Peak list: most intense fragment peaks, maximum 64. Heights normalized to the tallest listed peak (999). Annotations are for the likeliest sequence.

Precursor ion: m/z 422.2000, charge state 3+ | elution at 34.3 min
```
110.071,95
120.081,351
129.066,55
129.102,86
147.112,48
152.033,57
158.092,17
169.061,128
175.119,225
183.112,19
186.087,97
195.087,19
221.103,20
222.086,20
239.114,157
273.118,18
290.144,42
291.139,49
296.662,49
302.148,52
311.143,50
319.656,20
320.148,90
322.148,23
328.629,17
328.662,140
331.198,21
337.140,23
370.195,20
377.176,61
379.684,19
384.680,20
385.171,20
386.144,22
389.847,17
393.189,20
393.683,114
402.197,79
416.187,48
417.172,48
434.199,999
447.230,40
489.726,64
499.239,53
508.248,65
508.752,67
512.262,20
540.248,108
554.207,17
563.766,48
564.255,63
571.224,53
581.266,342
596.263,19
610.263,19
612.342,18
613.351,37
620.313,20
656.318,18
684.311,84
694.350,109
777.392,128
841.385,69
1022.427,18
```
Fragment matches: 434.199 y4, 120.081 immonium F, 581.266 y5, 175.119 y1, 239.114 internal-TH, 777.392 y7-64, 169.061 b2-17, 694.350 y6, 540.248 y9^2+, 186.087 b2, 110.071 immonium H, 684.311 b6, 841.385 y7, 508.752 y9-64^2+ isotope, 508.248 y9-64^2+, 489.726 y8^2+, 377.176 y3, 571.224 b5, 291.139 y5^2+, 416.187 y4-18, 417.172 y4-17, 290.144 y2, 620.313 b6-64, 221.103 internal-TH-18, 273.118 y2-17, 656.318 a6, 158.092 a2, 554.207 b5-17
ID: GQTHM(+15.99)LFGSDR
Match confidence: 90%
PTMs: oxidation on M5
Mass error: +9.1 ppm
Species: Homo sapiens
Measured neutral mass: 1263.578 Da

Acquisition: The biological material was derived from Homo sapiens. The fragments were produced by HCD.